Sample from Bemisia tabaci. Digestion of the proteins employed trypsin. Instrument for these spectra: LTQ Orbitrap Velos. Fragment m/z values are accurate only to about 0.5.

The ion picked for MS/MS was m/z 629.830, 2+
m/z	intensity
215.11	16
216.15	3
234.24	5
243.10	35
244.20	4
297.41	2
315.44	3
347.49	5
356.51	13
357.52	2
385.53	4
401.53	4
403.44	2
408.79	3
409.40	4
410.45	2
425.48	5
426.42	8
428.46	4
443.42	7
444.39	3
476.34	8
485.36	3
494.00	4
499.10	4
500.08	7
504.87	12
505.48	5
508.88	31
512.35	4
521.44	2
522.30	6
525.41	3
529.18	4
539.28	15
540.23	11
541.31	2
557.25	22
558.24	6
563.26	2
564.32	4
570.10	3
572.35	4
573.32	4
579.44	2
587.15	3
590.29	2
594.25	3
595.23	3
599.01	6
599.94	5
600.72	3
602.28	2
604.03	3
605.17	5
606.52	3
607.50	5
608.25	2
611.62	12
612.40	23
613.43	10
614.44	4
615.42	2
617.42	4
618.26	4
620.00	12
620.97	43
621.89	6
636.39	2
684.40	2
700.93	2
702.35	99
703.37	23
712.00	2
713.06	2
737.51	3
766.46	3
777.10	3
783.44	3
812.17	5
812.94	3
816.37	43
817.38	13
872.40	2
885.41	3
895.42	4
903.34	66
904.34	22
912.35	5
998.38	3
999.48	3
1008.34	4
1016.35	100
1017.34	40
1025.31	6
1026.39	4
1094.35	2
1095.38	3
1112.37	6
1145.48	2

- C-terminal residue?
  Lysine [K].

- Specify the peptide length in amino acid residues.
  11 residues long.

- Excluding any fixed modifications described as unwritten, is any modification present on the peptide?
  None to report.

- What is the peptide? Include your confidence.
    LELSNPEELSK	secure

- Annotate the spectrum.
  y2 = 234.24 | y4 = 476.34 | y6 = 702.35 | y7 = 816.37 | y8 = 903.34 | y9 = 1016.35 | y9²⁺ = 508.88 | y10 = 1145.48 | b2 = 243.10 | b5 = 557.25 | b7 = 783.44 | b8 = 912.35 | b10 = 1112.37 | y6-H2O = 684.40 | y8-H2O = 885.41 | y9-NH3 = 999.48 | b5-H2O = 539.28 | b6-H2O = 636.39 | b8-NH3 = 895.42 | a2 = 215.11 | p-H2O²⁺ = 620.97 | b5 13C = 558.24 | y6 13C = 703.37 | y7 13C = 817.38 | y8 13C = 904.34 | y9 13C = 1017.34